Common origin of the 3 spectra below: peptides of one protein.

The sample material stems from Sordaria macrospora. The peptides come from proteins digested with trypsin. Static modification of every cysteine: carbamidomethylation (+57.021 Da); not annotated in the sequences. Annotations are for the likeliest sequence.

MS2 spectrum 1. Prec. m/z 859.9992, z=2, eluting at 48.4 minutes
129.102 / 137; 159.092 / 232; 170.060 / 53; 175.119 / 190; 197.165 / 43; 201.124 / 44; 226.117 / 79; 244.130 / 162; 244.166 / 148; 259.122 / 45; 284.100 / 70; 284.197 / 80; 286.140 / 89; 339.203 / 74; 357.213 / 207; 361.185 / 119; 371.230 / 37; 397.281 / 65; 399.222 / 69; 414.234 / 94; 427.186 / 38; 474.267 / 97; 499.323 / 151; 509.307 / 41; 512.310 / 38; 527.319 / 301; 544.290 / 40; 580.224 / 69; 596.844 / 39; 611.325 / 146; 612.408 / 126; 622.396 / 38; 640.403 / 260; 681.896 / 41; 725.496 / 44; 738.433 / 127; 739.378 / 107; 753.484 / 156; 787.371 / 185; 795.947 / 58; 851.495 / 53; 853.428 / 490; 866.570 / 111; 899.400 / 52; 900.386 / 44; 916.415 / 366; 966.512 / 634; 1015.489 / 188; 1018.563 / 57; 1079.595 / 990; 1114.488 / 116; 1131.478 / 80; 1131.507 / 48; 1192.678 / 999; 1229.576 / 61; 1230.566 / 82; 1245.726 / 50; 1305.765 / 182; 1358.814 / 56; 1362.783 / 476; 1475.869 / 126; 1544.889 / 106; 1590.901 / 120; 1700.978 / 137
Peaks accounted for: [(1192.678, "y10"), (1079.595, "y9"), (966.512, "y8"), (853.428, "y7"), (1362.783, "y12"), (527.319, "b5"), (640.403, "b6"), (357.213, "b3"), (175.119, "y1"), (1305.765, "y11"), (244.130, "b2"), (753.484, "b7"), (499.323, "a5"), (611.325, "y5"), (738.433, "y13^2"), (1475.869, "y13"), (612.408, "a6"), (1590.901, "y14"), (361.185, "y3"), (866.570, "b8"), (739.378, "y6"), (1544.889, "b14"), (474.267, "y4"), (414.234, "b4"), (286.140, "DIG internal"), (284.197, "IGI internal"), (226.117, "b2-18"), (339.203, "b3-18"), (399.222, "DIGI internal"), (397.281, "IGII internal"), (795.947, "y14^2"), (1358.814, "b12"), (1245.726, "b11"), (725.496, "a7"), (509.307, "b5-18"), (681.896, "y12^2"), (596.844, "y10^2"), (622.396, "b6-18")]
Top hit: KDIGIILINQHIADR
Assignment confidence: 99%
Close rivals: none found

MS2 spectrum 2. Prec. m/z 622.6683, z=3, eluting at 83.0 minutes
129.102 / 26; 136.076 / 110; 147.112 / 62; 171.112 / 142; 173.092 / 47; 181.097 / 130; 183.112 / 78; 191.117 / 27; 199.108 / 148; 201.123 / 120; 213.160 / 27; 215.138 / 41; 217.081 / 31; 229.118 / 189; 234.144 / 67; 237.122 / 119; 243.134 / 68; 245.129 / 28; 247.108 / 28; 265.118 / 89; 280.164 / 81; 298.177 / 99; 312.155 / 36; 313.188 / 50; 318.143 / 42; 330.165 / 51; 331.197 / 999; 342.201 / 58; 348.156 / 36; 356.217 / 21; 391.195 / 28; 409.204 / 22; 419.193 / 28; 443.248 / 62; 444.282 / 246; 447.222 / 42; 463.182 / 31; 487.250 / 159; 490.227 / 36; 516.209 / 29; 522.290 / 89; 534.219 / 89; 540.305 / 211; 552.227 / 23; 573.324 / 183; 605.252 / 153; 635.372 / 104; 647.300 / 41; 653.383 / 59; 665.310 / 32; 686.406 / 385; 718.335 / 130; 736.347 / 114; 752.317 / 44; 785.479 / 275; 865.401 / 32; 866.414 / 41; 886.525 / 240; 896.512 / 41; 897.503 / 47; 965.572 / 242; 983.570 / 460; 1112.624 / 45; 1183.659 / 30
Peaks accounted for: [(331.197, "y3"), (983.570, "y9"), (686.406, "y6"), (785.479, "y7"), (444.282, "y4"), (965.572, "y9-18"), (886.525, "y8"), (540.305, "PTVLE internal"), (229.118, "b2"), (573.324, "y5"), (199.108, "PT internal"), (171.112, "PT-28 internal"), (181.097, "PT-18 internal"), (718.335, "b7-18"), (201.123, "a2"), (237.122, "TY-28 internal"), (736.347, "b7"), (136.076, "imm. Y"), (298.177, "PTV internal"), (265.118, "TY internal"), (280.164, "PTV-18 internal"), (243.134, "LE internal"), (234.144, "y2"), (147.112, "y1"), (443.248, "TVLE internal"), (653.383, "PTVLEI internal"), (342.201, "VLE internal"), (330.165, "b3"), (313.188, "y3-18"), (173.092, "TA internal"), (1112.624, "y10-18"), (647.300, "b6-18"), (215.138, "LE-28 internal"), (312.155, "b3-18"), (665.310, "b6"), (865.401, "b8-18"), (217.081, "DT internal"), (1183.659, "y11-18"), (247.108, "TY-18 internal"), (245.129, "FP internal"), (391.195, "TAAF internal"), (213.160, "VL internal"), (129.102, "y1-18"), (356.217, "LEI internal")]
Top hit: IDTYTAAFPTVLEIPSK
Assignment confidence: 99%
Close rivals: none found

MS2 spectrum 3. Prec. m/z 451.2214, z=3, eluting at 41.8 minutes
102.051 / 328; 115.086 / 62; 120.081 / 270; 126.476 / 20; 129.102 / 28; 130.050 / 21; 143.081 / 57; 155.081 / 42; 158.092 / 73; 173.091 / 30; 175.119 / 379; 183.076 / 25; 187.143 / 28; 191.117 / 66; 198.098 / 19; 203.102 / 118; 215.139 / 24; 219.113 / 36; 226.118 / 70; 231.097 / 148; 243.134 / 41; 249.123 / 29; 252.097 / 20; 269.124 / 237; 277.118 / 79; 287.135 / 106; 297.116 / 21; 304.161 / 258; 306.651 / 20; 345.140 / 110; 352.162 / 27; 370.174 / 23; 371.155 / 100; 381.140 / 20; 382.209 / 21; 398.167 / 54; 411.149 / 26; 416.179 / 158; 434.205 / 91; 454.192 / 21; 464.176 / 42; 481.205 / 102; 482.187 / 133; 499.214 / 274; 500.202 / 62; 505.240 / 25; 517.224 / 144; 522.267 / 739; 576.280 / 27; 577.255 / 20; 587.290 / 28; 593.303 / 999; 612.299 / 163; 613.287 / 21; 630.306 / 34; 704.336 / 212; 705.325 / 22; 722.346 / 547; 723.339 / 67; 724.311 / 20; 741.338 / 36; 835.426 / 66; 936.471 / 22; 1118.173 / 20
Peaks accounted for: [(593.303, "y5"), (522.267, "y4"), (722.346, "y6"), (175.119, "y1"), (499.214, "b5-18"), (120.081, "imm. F"), (304.161, "y2"), (704.336, "y6-18"), (612.299, "b6-18"), (416.179, "b4"), (231.097, "b2"), (517.224, "b5"), (203.102, "a2"), (345.140, "b3"), (287.135, "y2-17"), (434.205, "y3-17"), (277.118, "FE internal"), (158.092, "y1-17"), (226.118, "y3^2"), (191.117, "AF-28 internal"), (835.426, "y7"), (500.202, "b5-17"), (115.086, "AA-28 internal"), (143.081, "AA internal"), (398.167, "b4-18"), (155.081, "AT-18 internal"), (243.134, "IE internal"), (219.113, "AF internal"), (741.338, "b7-18"), (630.306, "b6"), (173.091, "AT internal"), (249.123, "FE-28 internal"), (187.143, "TI-28 internal"), (576.280, "y5-17"), (505.240, "y4-17"), (215.139, "TI internal"), (705.325, "y6-17"), (936.471, "y8"), (613.287, "b6-17")]
Top hit: TENATIEAAFER
Assignment confidence: 99%
Close rivals: none found

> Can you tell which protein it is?
V-type proton ATPase subunit F (SMACR_01757, A0A8S9A406).

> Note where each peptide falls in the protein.
TENATIEAAFER (51-62), KDIGIILINQHIADR (68-82), IDTYTAAFPTVLEIPSK (87-103).

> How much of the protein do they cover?
Coverage 35% (44/124 residues).